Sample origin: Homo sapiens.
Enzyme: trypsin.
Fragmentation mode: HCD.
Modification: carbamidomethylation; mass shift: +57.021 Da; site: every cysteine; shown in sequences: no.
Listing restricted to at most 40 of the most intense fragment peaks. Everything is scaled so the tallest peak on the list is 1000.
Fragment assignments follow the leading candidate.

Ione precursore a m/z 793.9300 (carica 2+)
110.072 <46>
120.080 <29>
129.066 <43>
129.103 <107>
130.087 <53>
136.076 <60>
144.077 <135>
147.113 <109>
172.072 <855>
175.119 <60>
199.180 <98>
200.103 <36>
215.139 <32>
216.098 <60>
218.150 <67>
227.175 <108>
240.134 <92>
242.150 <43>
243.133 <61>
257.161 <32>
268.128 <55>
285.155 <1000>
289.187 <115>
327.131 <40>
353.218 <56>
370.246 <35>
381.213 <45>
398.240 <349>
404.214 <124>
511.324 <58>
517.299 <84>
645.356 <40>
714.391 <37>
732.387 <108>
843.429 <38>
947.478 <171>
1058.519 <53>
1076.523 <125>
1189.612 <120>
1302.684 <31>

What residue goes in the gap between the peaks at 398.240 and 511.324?
The step is 113.084; leucine or isoleucine (L/I) has residue mass 113.084 and matches it.

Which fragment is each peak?
147.113: y1
218.150: y2
289.187: y3
404.214: y4
517.299: y5
645.356: y6
732.387: y7
947.478: y9
1076.523: y10
1189.612: y11
1302.684: y12
172.072: b1
285.155: b2
398.240: b3
511.324: b4
129.103: y1-H2O
130.087: y1-NH3
1058.519: y10-H2O
268.128: b2-NH3
381.213: b3-NH3
144.077: a1
257.161: a2
370.246: a3
199.180: LL-CO internal
215.139: LE-CO internal
216.098: SQ internal
227.175: LL internal
242.150: QL internal
243.133: LE internal

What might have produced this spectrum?
[+43.0058]-QLLLESQSQLDAAK
Assignment confidence: good
Other possibilities: n/a

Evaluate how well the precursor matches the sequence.
The computed m/z is 793.9229; the error is therefore +9.0 ppm.

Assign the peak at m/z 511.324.
What appears at m/z 511.324 is b4, namely the first 4 residues (QLLL), charge 1+.